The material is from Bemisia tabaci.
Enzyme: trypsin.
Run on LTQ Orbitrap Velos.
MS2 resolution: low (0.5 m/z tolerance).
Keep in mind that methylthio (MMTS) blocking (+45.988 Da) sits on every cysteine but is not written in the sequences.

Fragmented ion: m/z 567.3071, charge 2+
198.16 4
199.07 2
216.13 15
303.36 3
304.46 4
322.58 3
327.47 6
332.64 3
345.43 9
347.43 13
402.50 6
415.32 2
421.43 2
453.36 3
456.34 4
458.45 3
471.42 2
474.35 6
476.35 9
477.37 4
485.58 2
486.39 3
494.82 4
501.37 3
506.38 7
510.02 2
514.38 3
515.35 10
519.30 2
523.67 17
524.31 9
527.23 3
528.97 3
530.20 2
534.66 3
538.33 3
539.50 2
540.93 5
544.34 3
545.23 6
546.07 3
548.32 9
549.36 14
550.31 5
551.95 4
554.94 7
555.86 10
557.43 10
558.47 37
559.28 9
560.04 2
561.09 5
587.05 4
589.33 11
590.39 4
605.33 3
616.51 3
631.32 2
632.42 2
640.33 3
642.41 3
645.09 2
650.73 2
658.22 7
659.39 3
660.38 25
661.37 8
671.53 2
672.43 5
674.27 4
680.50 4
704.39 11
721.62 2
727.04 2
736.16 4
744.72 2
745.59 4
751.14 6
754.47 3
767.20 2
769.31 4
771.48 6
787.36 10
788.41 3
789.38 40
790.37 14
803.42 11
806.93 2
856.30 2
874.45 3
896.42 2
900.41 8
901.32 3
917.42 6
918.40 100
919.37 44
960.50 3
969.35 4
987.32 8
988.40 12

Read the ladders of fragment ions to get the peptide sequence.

With m/z 567.3071 and charge 2+, the precursor has a neutral mass of 1132.600 Da.

The y series goes from the C-terminus, and its starting value is water plus a proton (19.018):
y? 476.35: +457.33 = residues not identified by this step
y? 589.33: +112.98 = L/I
y? 660.38: +71.05 = A
y? 789.38: +129.00 = E
y? 918.40: +129.02 = E
Gap between the last y ion and the whole peptide (MH+): 215.21 = perhaps K/Q + S, or N + T (order unknown)

b series, read from the N-terminus, beginning at a proton (1.007):
b2 216.13: +215.12 = perhaps K/Q + S, or N + T (order unknown)
b? 545.23: +329.10 = residues not identified by this step
b? 787.36: +242.13 = perhaps E + L/I, or K/Q + N (order unknown)
b? 874.45: +87.09 = S
Step from the last b ion to MH+ less water: 241.15 = perhaps K/Q + L/I (order unknown)

b 787.36 plus y 476.35 differs from the neutral mass plus two protons by 129.10 = E

Sequence with mass gaps: {215.12}EEALES{241.15}. I and L are not distinguished.

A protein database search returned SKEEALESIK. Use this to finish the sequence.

SK accounts for the 215.12 gap (calc. 215.127).
IK accounts for the 241.15 gap (calc. 241.179).
The peptide's calculated mass is 1132.598 Da.

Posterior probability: 0.99
Peak annotations: 198.16 = b2-H2O, 216.13 = b2, 476.35 = y4, 527.23 = b5-H2O, 545.23 = b5, 558.47 = precursor-H2O^2, 589.33 = y5, 590.39 = y5+i, 640.33 = b6-H2O, 642.41 = y6-H2O, 660.38 = y6, 661.37 = y6+i, 771.48 = y7-H2O, 787.36 = b7, 788.41 = b7+i, 789.38 = y7, 790.37 = y7+i, 856.30 = b8-H2O, 874.45 = b8, 900.41 = y8-H2O, 901.32 = y8-H2O+i, 918.40 = y8, 919.37 = y8+i